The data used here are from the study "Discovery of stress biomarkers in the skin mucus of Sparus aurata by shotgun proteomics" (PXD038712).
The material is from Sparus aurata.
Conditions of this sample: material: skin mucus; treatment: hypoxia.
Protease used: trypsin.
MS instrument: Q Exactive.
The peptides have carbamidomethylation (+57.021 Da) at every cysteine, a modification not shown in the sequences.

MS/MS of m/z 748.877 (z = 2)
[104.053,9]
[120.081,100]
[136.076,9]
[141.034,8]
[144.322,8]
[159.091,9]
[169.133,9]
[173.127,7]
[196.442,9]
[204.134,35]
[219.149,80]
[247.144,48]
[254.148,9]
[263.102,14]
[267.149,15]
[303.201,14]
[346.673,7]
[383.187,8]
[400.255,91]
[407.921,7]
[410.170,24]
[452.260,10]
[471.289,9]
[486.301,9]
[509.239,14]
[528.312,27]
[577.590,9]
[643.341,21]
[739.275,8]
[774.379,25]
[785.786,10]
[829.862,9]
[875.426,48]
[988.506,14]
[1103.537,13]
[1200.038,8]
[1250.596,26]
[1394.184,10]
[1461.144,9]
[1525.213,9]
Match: VFFDITMDGAPVGK [0.75]; else another sequence or form [0.25]
Observed mass: 1495.739 Da
Peak labels:
204.13	y2
303.20	y3
400.26	y4
471.29	y5
528.31	y6
643.34	y7
774.38	y8
875.43	y9
988.51	y10
1103.54	y11
1250.60	y12
247.14	b2
509.24	b4
219.15	a2
254.15	internal PVG
263.10	internal FD
410.17	internal FFD
104.05	imm M
120.08	imm F